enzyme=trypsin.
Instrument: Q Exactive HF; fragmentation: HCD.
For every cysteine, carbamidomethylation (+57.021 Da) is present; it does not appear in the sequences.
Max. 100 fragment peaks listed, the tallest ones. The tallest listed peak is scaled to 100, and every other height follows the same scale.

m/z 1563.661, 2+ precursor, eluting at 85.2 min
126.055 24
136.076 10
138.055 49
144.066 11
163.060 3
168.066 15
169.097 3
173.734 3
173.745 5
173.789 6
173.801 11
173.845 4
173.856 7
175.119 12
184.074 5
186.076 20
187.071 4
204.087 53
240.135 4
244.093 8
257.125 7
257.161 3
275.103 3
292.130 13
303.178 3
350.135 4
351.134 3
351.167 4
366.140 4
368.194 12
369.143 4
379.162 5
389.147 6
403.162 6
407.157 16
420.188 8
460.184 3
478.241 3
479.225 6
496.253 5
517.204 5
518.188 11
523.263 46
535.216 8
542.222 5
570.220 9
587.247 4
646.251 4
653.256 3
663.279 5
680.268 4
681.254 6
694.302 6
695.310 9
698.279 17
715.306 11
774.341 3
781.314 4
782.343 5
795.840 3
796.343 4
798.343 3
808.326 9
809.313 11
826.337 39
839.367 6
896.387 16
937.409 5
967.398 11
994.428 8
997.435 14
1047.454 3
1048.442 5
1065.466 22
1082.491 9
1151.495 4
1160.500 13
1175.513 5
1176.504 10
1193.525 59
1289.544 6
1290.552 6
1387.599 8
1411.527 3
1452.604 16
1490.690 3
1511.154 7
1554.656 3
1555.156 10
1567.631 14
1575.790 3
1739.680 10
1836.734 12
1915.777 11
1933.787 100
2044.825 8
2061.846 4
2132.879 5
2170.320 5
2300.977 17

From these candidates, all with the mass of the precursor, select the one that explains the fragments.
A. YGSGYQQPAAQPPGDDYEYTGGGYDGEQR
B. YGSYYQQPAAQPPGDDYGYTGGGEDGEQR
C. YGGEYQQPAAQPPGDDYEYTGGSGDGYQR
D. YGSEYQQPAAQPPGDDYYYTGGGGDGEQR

The answer is C.

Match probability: 0.99
Annotated peaks: 136.08 immonium Y | 169.10 int PA | 175.12 y1 | 187.07 int GE | 240.14 int PAA | 244.09 int GGE | 257.13 int QQ | 292.13 int YQ | 303.18 y2 | 350.14 int GEY | 368.19 int QPAA | 379.16 a4 | 389.15 b4-H2O | 407.16 b4 | 420.19 int YQQ | 523.26 y4 | 542.22 a5 | 570.22 b5 | 680.27 b6-H2O | 681.25 b6-NH3 | 695.31 y6 | 698.28 b6 | 782.34 y7 | 798.34 a7 | 808.33 b7-H2O | 809.31 b7-NH3 | 826.34 b7 | 839.37 y8 | 896.39 y9 | 967.40 y18++ | 994.43 b9 | 997.44 y10 | 1047.45 b10-H2O | 1048.44 b10-NH3 | 1065.47 b10 | 1160.50 y11 | 1175.51 b11-H2O | 1176.50 b11-NH3 | 1193.53 b11 | 1289.54 y12 | 1290.55 y12 M+1 | 1452.60 y13 | 1554.66 p-H2O++ | 1555.16 p-NH3++ | 1567.63 y14 | 1739.68 y16 | 1836.73 y17 | 1915.78 y18-H2O | 1933.79 y18 | 2044.83 y19-NH3 | 2061.85 y19 | 2132.88 y20 | 2300.98 y22